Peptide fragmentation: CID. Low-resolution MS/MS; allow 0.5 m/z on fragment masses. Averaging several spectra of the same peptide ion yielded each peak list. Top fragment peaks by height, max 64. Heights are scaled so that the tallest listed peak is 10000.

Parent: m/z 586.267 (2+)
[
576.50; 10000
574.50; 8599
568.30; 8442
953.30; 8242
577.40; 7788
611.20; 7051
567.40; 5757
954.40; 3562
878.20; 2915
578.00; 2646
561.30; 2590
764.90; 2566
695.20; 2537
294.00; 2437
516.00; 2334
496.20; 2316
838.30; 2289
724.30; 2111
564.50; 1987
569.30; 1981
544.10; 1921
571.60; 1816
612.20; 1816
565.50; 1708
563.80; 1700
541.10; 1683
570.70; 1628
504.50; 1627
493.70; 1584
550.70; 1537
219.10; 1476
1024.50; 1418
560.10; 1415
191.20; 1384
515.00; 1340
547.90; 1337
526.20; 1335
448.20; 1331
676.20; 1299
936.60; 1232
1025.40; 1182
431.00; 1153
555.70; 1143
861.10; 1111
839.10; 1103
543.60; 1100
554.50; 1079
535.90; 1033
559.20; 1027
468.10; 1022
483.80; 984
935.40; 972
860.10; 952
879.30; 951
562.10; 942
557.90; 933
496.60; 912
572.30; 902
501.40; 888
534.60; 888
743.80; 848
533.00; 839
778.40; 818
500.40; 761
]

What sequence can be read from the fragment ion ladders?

The precursor's neutral mass is 1170.519 Da, given m/z 586.267 and charge 2+.

y series, read from the C-terminus, starting from water plus a proton (19.018):
y2 294.00: +274.98 = a gap that may be F + K/Q, or K/Q + M(+15.99) (this step gives no order)
y4 496.20: +202.20 = a gap that may be A + M, or C + V, or D + S, or T + T (this step gives no order)
y5 611.20: +115.00 = D
y6 724.30: +113.10 = L/I
y7 838.30: +114.00 = N
y8 953.30: +115.00 = D
y9 1024.50: +71.20 = A
What remains between the final y ion and the whole peptide (MH+)? 147.03 = F

b series | from N-terminus | start H+ (1.007):
b2 219.10: +218.09 = a gap that may be A + F, or A + M(+15.99), or C + D, or M + S (this step gives no order)
b4 448.20: +229.10 = a gap that may be D + N, or K/Q + T (this step gives no order)
b5 561.30: +113.10 = L/I
b6 676.20: +114.90 = D
b8 878.20: +202.00 = a gap that may be A + M, or C + V, or D + S, or T + T (this step gives no order)
Between the last b ion and the whole peptide (MH+ - H2O): 275.32 = a gap that may be F + K/Q, or K/Q + M(+15.99) (this step gives no order)

The steps fix FADNLD[202.00 Da][274.98 Da], where a mass stands for residues that they leave open. Any L could be I.

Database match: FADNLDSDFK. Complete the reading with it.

The gap of 202.00 is SD, calculated 202.059.
The gap of 274.98 is FK, calculated 275.163.
The whole peptide comes to 1170.519 Da, against 1170.519 measured.

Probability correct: 99%
Interpreted peaks: [(219.10, "b2+"), (294.00, "y2+"), (431.00, "b4-NH3+"), (448.20, "b4+"), (496.20, "y4+"), (561.30, "b5+"), (611.20, "y5+"), (612.20, "y5+ isotope"), (676.20, "b6+"), (724.30, "y6+"), (838.30, "y7+"), (878.20, "b8+"), (879.30, "b8+ isotope"), (953.30, "y8+"), (954.40, "y8+ isotope"), (1024.50, "y9+")]